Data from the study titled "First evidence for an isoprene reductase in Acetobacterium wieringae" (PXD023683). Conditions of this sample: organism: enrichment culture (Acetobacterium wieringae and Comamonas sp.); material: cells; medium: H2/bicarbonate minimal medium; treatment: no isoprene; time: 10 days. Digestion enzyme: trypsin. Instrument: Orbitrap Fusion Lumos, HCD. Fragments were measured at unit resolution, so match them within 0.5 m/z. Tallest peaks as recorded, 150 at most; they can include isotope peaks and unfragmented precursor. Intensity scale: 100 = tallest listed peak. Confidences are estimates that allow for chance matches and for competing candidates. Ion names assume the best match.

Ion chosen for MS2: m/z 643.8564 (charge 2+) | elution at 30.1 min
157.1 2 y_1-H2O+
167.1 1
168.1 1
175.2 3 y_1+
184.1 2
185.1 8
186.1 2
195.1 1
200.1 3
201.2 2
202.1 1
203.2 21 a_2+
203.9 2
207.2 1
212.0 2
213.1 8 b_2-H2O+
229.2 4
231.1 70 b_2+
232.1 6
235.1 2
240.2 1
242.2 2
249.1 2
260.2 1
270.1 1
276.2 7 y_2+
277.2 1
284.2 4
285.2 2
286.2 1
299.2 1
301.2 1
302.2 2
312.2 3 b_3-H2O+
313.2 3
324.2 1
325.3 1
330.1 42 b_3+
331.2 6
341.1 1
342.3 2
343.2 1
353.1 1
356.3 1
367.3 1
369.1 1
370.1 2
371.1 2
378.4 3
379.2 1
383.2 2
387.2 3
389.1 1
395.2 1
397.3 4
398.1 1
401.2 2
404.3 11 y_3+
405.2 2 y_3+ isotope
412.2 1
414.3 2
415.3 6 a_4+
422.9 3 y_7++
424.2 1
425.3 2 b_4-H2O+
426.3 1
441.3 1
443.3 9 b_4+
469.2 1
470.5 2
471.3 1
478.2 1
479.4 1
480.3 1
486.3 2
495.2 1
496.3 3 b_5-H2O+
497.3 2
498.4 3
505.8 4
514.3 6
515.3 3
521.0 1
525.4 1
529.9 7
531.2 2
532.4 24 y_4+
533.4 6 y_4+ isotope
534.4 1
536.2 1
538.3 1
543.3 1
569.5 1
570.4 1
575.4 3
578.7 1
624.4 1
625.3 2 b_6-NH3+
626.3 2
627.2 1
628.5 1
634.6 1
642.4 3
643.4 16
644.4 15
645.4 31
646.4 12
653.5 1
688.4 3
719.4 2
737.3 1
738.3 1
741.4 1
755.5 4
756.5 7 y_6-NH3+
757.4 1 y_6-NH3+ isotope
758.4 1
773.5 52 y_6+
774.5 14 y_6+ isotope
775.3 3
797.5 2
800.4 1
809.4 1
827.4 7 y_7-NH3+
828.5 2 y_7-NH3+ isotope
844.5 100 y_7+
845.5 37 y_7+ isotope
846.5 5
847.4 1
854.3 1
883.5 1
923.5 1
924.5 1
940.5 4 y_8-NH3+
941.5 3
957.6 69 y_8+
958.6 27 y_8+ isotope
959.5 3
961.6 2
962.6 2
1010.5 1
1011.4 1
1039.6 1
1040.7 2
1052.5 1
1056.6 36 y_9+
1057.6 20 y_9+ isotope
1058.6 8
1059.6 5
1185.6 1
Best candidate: TEVLAQIQQTR (99%)
Mods: none
Monoisotopic mass: 1285.6990 Da
Error: -0.6 ppm
Intensity explained: 67%
Neutral mass: 1285.698 Da
Order not shown by the fragments: T1-E2, Q6-I7